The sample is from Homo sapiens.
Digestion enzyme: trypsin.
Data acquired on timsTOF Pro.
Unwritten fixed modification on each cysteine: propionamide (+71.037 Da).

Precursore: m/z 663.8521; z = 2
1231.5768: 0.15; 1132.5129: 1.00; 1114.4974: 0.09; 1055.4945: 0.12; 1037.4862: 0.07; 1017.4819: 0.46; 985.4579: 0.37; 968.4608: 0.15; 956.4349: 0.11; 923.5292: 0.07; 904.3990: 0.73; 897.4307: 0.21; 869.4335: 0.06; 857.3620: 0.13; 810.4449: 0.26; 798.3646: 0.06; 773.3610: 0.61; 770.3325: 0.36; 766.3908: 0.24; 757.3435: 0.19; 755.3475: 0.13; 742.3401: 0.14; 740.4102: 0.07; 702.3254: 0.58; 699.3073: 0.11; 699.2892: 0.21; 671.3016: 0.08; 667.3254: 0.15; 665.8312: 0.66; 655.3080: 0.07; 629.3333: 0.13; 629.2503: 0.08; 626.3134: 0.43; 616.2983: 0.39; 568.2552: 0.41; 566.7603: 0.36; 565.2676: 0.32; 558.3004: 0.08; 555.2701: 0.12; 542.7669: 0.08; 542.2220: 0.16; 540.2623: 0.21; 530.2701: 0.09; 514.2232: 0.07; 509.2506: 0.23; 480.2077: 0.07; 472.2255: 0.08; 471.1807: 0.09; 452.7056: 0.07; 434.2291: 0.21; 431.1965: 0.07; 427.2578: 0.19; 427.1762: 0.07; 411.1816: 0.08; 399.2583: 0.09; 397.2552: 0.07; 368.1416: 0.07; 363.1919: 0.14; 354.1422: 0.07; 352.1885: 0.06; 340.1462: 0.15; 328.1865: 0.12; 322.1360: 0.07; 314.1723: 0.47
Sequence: SGMQIALNDHLK 0.90
Modified residues: none
Cleavages seen: 4 of 11
Protein match: Endothelin receptor type B (EDNRB, P24530)
Taxon: Homo sapiens
Observed mass: 1325.690 Da
Stretches of unproven order: S1-Q4, A6-L7, N8-D9, H10-K12
Ion assignments: 397.2552 y3 | 626.3134 y5 | 810.4449 y7 | 923.5292 y8